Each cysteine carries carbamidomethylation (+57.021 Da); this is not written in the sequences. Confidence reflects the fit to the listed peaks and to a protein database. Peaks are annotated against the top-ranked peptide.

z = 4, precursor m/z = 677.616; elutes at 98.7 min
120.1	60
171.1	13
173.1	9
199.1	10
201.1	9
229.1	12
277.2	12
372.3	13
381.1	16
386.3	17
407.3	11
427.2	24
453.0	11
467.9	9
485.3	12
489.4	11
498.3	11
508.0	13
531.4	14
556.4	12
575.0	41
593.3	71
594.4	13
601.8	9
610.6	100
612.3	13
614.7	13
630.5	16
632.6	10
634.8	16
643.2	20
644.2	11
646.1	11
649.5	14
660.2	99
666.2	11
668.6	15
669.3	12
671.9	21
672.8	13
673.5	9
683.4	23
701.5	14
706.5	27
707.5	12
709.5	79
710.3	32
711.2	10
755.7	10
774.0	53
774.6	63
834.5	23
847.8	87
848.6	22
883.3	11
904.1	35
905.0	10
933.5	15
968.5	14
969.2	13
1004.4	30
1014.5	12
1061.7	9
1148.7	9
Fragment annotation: Imm-F = 120.1, y2-NH3 = 229.1, b4-H2O = 427.2, b5-H2O = 498.3, y10²⁺ = 531.4, y11²⁺ = 575.0, y5 = 593.3, y5 isotope = 594.4, y12²⁺ = 610.6, b6-H2O = 612.3, y13²⁺ = 660.2, y6 = 706.5, y6 isotope = 707.5, y14²⁺ = 709.5, y15²⁺ = 774.0, y7 = 834.5, y16²⁺ = 847.8, y17²⁺ = 904.1, y8 = 933.5, y18²⁺ = 968.5, y19²⁺ = 1004.4, b10 = 1014.5, y10 = 1061.7, y11 = 1148.7
Suggested sequence: ESLDANAAELFEVVASGAVKIPIHAR
Reliability: very strong, 99%
PTMs: none
Matched intensity: 60%
Cleavages seen: 14 of 25
Residues whose order the peaks leave open: E1-A7, G17-A18, P22-R26

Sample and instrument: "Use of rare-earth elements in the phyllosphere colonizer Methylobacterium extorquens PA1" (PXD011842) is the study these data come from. The origin of the sample is Methylorubrum extorquens PA1. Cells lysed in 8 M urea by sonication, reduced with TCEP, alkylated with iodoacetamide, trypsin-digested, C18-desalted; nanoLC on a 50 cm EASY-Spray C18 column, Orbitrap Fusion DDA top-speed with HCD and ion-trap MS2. The sample: strain: PA1; material: bacterial cells; setting: in planta (Arabidopsis thaliana phyllosphere). Digestion enzyme: trypsin. The mass spectrometer used was Orbitrap Fusion, with HCD as the fragmentation method. Fragments were measured at unit resolution, so match them within 0.5 m/z.